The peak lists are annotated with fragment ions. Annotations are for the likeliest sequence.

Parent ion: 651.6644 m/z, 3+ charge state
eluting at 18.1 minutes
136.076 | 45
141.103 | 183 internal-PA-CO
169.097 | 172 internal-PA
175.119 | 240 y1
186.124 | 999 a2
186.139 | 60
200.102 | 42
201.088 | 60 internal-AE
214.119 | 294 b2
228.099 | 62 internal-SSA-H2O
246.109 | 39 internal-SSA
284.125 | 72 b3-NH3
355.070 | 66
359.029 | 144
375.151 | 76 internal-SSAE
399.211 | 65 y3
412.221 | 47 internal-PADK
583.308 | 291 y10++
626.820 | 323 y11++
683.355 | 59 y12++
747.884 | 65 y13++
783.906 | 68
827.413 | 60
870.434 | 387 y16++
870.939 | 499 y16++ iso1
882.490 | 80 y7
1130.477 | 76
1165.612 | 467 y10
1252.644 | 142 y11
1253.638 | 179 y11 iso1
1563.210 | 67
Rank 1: NVSSAELSPADKNQISHR [90%]
Elemental formula: C80H133N27O30 | Calculated mass: 1951.9712 Da | Precursor error: +0.1 ppm | Intensity explained: 88% | Bonds covered: 8 of 17 | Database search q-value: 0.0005 | Residues whose order the peaks leave open: N1-V2, S3-A5, P9-D11, K12-I15, S16-H17

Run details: The peptides come from proteins digested with trypsin. Tandem mass spectra were obtained on Q Exactive.